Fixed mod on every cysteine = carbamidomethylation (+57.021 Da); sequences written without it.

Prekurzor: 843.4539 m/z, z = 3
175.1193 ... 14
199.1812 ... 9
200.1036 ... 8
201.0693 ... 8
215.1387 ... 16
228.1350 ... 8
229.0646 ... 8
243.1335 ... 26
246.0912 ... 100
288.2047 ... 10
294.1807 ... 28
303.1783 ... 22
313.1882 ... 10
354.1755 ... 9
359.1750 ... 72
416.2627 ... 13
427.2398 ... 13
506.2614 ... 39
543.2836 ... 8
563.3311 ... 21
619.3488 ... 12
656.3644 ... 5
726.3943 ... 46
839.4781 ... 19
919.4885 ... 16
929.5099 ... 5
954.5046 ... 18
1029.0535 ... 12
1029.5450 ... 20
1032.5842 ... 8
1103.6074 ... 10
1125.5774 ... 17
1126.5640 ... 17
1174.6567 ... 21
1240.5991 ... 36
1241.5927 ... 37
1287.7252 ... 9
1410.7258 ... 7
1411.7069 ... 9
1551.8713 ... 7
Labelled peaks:
294.1807: y2+ +FK
506.2614: y4+ +PD
619.3488: y5+ +I
919.4885: y8+ +GKD
1032.5842: y9+ +L
1103.6074: y10+ +A
1174.6567: y11+ +A
1287.7252: y12+ +I
929.5099: y17++
1029.0535: y19++ +AQ
246.0912: b2+ +MN
359.1750: b3+ +L
229.0646: b2-NH3+
200.1036: int(AQ)
215.1387: int(LE-CO)
228.1350: int(NL)
243.1335: int(LE)
313.1882: int(IAQ)
Match: MNLIAQLEAEQIAALGKDIPDFK (very strong, 99%)
PTMs: none
Elemental formula: C113H186N28O35S
Backbone bonds with an ion: 12 of 22
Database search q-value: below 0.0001
Protein's organism: Paracoccus denitrificans
Observed mass: 2527.340 Da
Stretches of unproven order: M1-N2, A5-Q6, L7-Q11, G16-D18, P20-D21, F22-K23

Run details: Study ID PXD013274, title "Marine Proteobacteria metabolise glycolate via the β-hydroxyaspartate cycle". The sample was sourced from Paracoccus denitrificans PD1222. Recorded for this sample: strain: PD1222; material: cells; time: mid-exponential phase; extract: SDS lysate, tryptic peptides (SP3). Digested with trypsin. Mass spectrometer used: Q Exactive.